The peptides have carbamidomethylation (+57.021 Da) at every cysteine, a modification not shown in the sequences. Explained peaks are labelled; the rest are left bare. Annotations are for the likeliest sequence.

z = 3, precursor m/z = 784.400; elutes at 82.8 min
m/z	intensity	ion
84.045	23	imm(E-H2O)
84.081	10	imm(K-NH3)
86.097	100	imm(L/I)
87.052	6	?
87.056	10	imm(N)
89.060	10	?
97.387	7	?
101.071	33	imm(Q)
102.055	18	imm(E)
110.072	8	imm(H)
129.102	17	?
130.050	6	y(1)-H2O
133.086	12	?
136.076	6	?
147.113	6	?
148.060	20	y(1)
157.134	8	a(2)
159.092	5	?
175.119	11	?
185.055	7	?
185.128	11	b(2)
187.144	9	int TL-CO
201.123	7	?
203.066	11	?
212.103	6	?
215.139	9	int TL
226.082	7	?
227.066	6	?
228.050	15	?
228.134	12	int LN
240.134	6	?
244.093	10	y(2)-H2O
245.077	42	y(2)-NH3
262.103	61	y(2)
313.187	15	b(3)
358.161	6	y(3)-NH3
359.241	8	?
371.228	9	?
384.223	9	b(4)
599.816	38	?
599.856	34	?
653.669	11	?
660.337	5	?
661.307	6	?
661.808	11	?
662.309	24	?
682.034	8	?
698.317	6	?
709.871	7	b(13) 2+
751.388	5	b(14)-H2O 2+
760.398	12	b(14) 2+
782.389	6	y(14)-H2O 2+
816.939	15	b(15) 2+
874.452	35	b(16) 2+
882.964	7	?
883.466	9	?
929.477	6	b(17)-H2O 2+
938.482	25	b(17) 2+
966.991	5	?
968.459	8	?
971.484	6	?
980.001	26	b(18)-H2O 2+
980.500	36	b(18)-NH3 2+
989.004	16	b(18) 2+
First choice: LAQAKEENVGLHQTLDQTLNE, 0.99
Mods: none
Elemental formula: C99H163N29O37
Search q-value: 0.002
Specificity: one end was not made by the enzyme
Order not fixed by the main ion series: L1-A2, K5-Q13

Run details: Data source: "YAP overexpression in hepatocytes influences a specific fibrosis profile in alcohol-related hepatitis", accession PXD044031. Source species: Homo sapiens. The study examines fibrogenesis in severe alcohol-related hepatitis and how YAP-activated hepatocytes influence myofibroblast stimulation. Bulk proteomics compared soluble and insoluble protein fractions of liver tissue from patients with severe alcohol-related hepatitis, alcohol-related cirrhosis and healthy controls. Liver homogenised in RIPA buffer; soluble supernatant and insoluble pellet (re-extracted in RIPA) fractions; eFASP trypsin digestion; LC-MS/MS on Q Exactive Plus; MaxQuant label-free quantification. Sample conditions: material: liver tissue; extract: insoluble fraction (RIPA pellet re-extraction). Protein cleavage by trypsin. MS instrument: Q Exactive Plus | fragmentation: HCD.